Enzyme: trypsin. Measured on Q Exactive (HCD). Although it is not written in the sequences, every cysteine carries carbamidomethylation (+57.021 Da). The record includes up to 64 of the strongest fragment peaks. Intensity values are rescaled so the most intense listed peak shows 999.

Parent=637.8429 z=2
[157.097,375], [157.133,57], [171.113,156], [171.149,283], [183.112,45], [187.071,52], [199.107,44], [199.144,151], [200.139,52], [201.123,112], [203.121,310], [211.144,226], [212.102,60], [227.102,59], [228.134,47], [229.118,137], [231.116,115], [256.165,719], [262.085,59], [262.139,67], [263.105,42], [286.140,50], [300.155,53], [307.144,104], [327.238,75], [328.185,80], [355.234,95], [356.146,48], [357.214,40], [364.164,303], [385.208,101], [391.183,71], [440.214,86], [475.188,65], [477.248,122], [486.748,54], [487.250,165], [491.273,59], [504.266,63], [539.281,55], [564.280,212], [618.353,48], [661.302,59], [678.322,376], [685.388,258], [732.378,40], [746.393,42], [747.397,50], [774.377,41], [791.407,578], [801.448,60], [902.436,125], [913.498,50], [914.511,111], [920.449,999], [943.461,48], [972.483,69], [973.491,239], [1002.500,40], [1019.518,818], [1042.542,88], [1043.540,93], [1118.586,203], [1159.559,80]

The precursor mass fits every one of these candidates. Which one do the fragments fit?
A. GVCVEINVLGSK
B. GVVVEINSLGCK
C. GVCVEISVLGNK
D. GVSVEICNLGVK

B, sequence GVVVEINSLGCK. In terms of matched b and y ions, the counts are 2 for A, 12 for B, 2 for C and 3 for D.

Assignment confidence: very high, 99%
Peaks accounted for: 307.14 y2 +CK; 364.16 y3 +G; 477.25 y4 +L; 564.28 y5 +S; 678.32 y6 +N; 791.41 y7 +I; 920.45 y8 +E; 1019.52 y9 +V; 1118.59 y10 +V; 157.10 b2 +GV; 256.17 b3 +V; 355.23 b4 +V; 661.30 y6-NH3; 774.38 y7-NH3; 902.44 y8-H2O; 1002.50 y9-NH3; 327.24 a4; 171.15 int. VV-CO; 183.11 int. SL-H2O; 199.14 int. VV; 200.14 int. IN-CO; 201.12 int. SL; 228.13 int. IN; 229.12 int. VE; 328.19 int. VVE
Further peaks fit a co-eluting peptide: LGEPEELIEDK/2 at m/z 636.32, with 171.11 b2; 262.14 y2; 300.16 b3; 391.18 y3; 504.27 y4; 746.39 y6; 972.48 y8